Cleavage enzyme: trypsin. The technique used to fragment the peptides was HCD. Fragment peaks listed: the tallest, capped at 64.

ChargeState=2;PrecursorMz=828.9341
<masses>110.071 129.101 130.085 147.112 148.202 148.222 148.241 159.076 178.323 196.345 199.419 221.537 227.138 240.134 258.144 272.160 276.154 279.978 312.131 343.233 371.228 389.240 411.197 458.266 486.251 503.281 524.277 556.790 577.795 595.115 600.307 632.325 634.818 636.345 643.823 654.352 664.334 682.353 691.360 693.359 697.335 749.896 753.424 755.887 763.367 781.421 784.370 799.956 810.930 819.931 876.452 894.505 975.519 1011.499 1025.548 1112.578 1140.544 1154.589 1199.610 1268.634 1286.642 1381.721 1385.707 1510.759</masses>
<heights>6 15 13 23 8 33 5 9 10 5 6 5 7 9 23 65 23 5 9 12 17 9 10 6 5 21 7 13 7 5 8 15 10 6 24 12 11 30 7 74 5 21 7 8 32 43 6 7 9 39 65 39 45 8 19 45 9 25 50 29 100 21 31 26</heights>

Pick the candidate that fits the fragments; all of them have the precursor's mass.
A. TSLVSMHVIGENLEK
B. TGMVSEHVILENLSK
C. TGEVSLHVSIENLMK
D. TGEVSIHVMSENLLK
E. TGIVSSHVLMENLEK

E, that is, TGIVSSHVLMENLEK.

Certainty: very high, 99%
Fragment assignments:
110.071	imm. H
129.101	y1-H2O
130.085	y1-NH3
147.112	y1
159.076	b2
258.144	y2-H2O
272.160	b3
276.154	y2
312.131	internal-SSH
343.233	a4
371.228	b4
389.240	y3
411.197	internal-VSSH
458.266	b5
486.251	y4-NH3
503.281	y4
556.790	y9^2+
577.795	b11^2+
600.307	y10^2+
632.325	y5
634.818	b12^2+
643.823	y11^2+
664.334	b7-H2O
682.353	b7
691.360	b13^2+
693.359	y12^2+
749.896	y13^2+
753.424	a8
755.887	b14^2+
763.367	y6
781.421	b8
819.931	parent-H2O^2+
876.452	y7
894.505	b9
975.519	y8
1025.548	b10
1112.578	y9
1154.589	b11
1199.610	y10
1268.634	b12
1286.642	y11
1381.721	b13
1385.707	y12
1510.759	b14